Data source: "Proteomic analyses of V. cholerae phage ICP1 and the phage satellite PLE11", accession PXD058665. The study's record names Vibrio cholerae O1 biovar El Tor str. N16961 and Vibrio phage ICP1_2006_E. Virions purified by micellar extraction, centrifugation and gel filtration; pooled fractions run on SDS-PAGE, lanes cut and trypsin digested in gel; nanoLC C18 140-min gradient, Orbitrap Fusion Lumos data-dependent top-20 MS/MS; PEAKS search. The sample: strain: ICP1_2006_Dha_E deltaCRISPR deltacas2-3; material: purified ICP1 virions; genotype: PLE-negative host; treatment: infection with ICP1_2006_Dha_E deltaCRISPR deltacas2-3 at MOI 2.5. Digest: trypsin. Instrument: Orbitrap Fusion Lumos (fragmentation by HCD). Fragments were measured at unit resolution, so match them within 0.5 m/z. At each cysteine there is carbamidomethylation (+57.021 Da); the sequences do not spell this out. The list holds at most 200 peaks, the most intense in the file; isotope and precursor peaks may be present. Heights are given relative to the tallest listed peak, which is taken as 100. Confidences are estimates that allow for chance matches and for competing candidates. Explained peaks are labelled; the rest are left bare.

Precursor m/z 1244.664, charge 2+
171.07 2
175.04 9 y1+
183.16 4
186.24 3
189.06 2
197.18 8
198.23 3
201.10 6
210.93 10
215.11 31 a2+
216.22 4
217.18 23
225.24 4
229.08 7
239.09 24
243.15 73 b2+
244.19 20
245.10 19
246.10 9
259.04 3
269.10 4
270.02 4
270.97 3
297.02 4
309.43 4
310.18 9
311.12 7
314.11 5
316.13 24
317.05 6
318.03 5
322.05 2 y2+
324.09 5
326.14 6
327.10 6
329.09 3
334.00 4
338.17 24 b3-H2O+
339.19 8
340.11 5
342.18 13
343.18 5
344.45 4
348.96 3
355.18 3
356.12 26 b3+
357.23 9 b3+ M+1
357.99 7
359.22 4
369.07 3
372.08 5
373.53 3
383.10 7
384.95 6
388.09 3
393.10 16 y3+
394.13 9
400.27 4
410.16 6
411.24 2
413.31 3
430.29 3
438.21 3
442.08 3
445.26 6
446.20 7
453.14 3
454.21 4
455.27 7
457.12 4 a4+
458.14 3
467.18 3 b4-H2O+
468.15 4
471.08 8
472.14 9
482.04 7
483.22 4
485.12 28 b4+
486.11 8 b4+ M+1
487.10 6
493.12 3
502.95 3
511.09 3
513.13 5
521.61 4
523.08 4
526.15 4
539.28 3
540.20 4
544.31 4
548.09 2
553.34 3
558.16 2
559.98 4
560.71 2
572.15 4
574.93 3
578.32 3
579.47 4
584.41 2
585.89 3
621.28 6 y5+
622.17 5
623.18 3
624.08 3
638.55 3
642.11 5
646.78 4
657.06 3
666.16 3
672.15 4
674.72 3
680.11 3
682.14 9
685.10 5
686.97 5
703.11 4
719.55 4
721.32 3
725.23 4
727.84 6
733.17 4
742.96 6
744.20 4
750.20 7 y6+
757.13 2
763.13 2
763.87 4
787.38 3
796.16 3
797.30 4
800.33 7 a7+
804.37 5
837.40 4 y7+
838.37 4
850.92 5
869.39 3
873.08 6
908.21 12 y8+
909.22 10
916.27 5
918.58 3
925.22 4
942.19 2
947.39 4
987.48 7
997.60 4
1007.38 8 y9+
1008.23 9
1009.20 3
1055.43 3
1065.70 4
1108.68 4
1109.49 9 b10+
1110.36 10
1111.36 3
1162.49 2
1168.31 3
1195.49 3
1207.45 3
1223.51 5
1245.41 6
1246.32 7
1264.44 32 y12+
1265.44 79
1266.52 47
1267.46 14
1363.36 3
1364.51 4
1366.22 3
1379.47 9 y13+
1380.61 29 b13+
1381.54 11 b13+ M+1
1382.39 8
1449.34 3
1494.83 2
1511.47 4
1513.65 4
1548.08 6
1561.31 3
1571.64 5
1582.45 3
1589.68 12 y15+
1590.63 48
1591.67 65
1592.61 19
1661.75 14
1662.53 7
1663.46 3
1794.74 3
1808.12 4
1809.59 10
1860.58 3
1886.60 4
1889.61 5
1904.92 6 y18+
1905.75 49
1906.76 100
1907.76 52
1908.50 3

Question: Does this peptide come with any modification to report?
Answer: No modification to report.

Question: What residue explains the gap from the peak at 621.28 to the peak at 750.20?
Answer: Between the peaks lies a gap of 128.92, matching glutamate (E), for which the residue mass is 129.04.

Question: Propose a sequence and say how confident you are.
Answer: EIIEVPFAPLDGVTVASEVEAFR - 0.98

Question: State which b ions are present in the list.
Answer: b2, b3, b4, b10 and b13.